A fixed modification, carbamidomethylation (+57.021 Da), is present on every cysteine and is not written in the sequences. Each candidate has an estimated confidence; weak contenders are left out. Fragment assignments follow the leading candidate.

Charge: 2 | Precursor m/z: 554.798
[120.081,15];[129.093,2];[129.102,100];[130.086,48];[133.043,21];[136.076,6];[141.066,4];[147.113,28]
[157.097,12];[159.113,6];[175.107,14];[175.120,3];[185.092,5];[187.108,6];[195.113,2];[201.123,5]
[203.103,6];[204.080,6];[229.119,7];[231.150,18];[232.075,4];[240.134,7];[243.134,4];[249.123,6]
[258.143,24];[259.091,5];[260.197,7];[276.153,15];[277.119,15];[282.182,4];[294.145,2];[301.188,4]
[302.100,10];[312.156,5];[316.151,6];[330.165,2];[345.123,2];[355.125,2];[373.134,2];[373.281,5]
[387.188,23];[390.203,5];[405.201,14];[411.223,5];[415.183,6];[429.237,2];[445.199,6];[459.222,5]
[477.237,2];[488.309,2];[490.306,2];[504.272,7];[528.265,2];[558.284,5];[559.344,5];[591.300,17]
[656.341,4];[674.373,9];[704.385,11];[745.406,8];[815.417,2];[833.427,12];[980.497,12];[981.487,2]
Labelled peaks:
m/z 147.11: y1 +K
m/z 276.15: y2 +E
m/z 405.20: y3 +E
m/z 504.27: y4 +V
m/z 591.30: y5 +S
m/z 980.50: y8 +FEI
m/z 704.39: b6
m/z 833.43: b7 +E
m/z 129.10: y1-H2O
m/z 130.09: y1-NH3
m/z 258.14: y2-H2O
m/z 387.19: y3-H2O
m/z 815.42: b7-H2O
m/z 312.16: internal-EIS-H2O
m/z 316.15: internal-SVE
m/z 330.17: internal-EIS
m/z 390.20: internal-FEI
m/z 429.24: internal-EISV
m/z 477.24: internal-FEIS
m/z 120.08: imm F
Peptide call: KFEISVEEK
Chance of being right: 99%
Modified residues: none
Formula: C50H81N11O17
Calculated monoisotopic mass: 1107.5812 Da
Intensity explained: 57%
Bond coverage: 6 of 8
Measured neutral mass: 1107.581 Da
Residues whose order the peaks leave open: F2-I4

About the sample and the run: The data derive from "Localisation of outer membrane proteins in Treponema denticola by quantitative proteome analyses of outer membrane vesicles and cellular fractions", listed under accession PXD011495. The sample was taken from Treponema denticola ATCC 35405. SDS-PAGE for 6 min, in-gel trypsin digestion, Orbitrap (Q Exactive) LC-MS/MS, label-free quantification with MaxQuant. Protein digestion was performed with trypsin. For these measurements the instrument was Q Exactive and fragmentation was done by HCD.